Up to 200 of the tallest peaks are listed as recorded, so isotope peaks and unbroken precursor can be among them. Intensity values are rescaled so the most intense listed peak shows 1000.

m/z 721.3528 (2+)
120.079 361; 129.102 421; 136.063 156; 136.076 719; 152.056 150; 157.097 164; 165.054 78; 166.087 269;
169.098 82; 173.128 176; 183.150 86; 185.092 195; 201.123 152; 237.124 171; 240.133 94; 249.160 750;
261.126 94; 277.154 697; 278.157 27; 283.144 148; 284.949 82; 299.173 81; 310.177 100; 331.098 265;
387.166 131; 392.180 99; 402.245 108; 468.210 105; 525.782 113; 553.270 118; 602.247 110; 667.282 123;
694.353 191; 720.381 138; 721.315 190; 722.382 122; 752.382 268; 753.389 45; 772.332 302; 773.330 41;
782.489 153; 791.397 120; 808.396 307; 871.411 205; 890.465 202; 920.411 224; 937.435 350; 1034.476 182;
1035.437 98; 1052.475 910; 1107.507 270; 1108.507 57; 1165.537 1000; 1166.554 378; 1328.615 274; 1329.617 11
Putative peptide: IYLDENYERIN
Chance of being right: 99%
Modified residues: none | Theoretical neutral mass: 1440.6885 Da | Precursor error: +1.8 ppm | Source protein: Integral membrane protein 2C (ITM2C, Q9NQX7) | Taxon: Homo sapiens | Measured neutral mass: 1440.691 Da | Stretches of unproven order: Y7-E8, R9-N11
Matched peaks:
* 402.245 = y3
* 694.353 = y5
* 808.396 = y6
* 937.435 = y7
* 1052.475 = y8
* 1165.537 = y9
* 1328.615 = y10
* 277.154 = b2
* 920.411 = y7-NH3
* 1035.437 = y8-NH3
* 249.160 = a2
* 392.180 = YLD internal
* 136.076 = imm. Y
* 278.157 = b2 isotope
* 1329.617 = y10 isotope

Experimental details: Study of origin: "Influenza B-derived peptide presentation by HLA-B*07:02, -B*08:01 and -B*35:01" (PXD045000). The biological material was derived from Homo sapiens. Sample details: strain: C1R.B*35:01; material: B-lymphoblastoid cells; genotype: transfected with HLA-B*35:01; treatment: uninfected; extract: HLA class I peptides immunopurified with W6/32 antibody; fraction: pool 7. The peptides were not produced by a protease digestion step. MS instrument: Q Exactive.